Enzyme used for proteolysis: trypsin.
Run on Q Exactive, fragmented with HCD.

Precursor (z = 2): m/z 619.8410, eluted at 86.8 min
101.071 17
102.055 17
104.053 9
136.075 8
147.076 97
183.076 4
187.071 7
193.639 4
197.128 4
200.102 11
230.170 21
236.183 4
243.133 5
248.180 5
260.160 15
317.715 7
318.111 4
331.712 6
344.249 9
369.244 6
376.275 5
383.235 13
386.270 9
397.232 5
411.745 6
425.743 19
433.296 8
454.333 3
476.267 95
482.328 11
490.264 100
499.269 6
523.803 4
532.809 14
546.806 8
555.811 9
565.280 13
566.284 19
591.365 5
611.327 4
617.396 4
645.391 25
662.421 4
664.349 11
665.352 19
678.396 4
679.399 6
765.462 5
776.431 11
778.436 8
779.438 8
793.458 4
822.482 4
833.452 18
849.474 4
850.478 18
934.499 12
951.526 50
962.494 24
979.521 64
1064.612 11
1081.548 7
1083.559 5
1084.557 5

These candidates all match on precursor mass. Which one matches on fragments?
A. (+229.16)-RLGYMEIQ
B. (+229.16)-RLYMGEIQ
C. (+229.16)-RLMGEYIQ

(B)
The number of matched b and y ions is 8 for A, 11 for B and 6 for C.

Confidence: 99%
Matched peaks: y1 147.076; y2 260.160; b1 386.270; b3 662.421; b4 793.458; b4++ 397.232; b5 850.478; b5++ 425.743; b6 979.521; b6++ 490.264; b7++ 546.806; y2-NH3 243.133; b2-NH3 482.328; b3-NH3 645.391; b4-NH3 776.431; b5-NH3 833.452; b6-NH3 962.494; a4 765.462; a5 822.482; a6 951.526; parent-NH3++ 611.327; internal GE 187.071; internal MGE 318.111; immonium Q 101.071; immonium E 102.055; immonium M 104.053; immonium Y 136.075; whole tag 230.170
Likely also present: (+229.16)-GYDVIAQAQSGTGK(+229.16) (3+), giving y1 376.275; y2 433.296; b3 565.280; y4 591.365; b4 664.349; y5 678.396